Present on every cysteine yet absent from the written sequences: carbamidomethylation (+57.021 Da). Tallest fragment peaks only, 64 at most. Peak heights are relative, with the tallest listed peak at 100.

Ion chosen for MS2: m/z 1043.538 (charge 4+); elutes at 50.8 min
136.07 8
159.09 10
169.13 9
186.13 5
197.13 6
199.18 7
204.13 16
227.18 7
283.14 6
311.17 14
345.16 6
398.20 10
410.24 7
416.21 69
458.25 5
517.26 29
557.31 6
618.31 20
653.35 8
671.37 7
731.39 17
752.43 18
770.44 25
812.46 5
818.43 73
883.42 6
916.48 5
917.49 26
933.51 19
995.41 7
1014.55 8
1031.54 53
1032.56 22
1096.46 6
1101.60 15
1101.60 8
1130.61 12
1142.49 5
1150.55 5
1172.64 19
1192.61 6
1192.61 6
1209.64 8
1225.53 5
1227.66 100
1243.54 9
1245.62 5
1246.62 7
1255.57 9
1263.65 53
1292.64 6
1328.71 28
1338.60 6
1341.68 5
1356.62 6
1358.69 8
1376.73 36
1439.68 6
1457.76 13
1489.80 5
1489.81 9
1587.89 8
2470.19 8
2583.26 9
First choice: LLTQNTVYVCALLVIFYEDKSGWETPVNVSLTTPDGK
Match probability: 99%
Modified residues: only the fixed ones; Chemical formula: C190H296N44O59S; Matched intensity: 82%; Bond coverage: 23 of 36; Protein match: Dimeric phloem specific lectin PP2 (E5676_scaffold302G00020, A0A5D3CK31); Position in protein: 121-157; Taxon: Cucumis melo; Measured neutral mass: 4170.123 Da
Annotated peaks: 1227.66 (y12), 818.43 (y8), 416.21 (y4), 1263.65 (b11), 1031.54 (y10), 1376.73 (b12), 517.26 (y5), 1328.71 (y13), 917.49 (y9), 770.44 (b7), 1032.56 (b9), 618.31 (y6), 933.51 (b8), 752.43 (b7-18), 731.39 (y7), 204.13 (y2), 311.17 (PVN internal), 1457.76 (y14), 1130.61 (y11), 398.20 (y4-18), 159.09 (W immonium), 2583.26 (y23), 169.13 (PV-28 internal), 1489.81 (b13), 2470.19 (y22), 136.07 (Y immonium), 653.35 (b6-18), 1209.64 (y12-18), 1246.62 (b11-17), 227.18 (b2), 199.18 (a2), 671.37 (b6), 410.24 (PVNV internal), 345.16 (CAL internal), 1192.61 (b10), 197.13 (PV internal), 916.48 (b8-17), 1245.62 (b11-18), 1341.68 (y24^2), 186.13 (y2-18)

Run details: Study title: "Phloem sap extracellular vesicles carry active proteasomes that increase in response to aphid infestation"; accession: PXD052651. The sample material stems from Cucumis melo var. momordica. Sample conditions: material: phloem sap extracellular vesicles. Enzymatic digestion was performed using trypsin. Instrument | TripleTOF 5600.